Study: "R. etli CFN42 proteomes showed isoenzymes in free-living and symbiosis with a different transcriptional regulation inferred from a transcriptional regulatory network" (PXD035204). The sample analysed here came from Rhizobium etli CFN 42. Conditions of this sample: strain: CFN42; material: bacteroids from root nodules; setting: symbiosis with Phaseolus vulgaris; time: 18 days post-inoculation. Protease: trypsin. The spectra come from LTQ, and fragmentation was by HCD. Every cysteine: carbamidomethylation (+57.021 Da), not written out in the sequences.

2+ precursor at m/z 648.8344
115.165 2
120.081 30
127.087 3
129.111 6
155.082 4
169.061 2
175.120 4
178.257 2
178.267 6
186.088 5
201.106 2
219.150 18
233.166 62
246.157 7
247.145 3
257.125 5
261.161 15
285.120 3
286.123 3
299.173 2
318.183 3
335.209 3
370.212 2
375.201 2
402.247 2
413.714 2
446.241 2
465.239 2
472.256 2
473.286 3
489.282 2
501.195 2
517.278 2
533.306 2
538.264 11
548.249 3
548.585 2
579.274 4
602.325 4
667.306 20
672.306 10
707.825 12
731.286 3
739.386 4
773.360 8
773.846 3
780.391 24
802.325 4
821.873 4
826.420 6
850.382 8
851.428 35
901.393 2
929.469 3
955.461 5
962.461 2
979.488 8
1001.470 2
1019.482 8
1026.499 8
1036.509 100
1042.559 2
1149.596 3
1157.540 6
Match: FIGQAIEYEAR (confidence 99%)
Theoretical neutral mass: 1295.6510 Da | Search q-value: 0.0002 | Protein: Aspartyl/glutamyl-tRNA(Asn/Gln) amidotransferase subunit B (gatB, Q2K933) | Location: 245-255 | Residues whose order the peaks leave open: none
Marked peaks: 175.120: y1, 246.157: y2, 375.201: y3, 538.264: y4, 667.306: y5, 780.391: y6, 851.428: y7, 979.488: y8, 1036.509: y9, 1149.596: y10, 261.161: b2, 318.183: b3, 446.241: b4, 517.278: b5, 962.461: y8-NH3, 1019.482: y9-NH3, 233.166: a2, 489.282: a5, 186.088: internal GQ, 257.125: internal GQA, 299.173: internal IGQ, 370.212: internal IGQA, 120.081: imm. F
Probable second peptide in the scan: FVGPMAGEMAESHEAGLGR [z=3] - 247.145: b2, 402.247: y4, 473.286: y5, 602.325: y6, 739.386: y7, 826.420: y8, 955.461: y9, 1026.499: y10, 1157.540: y11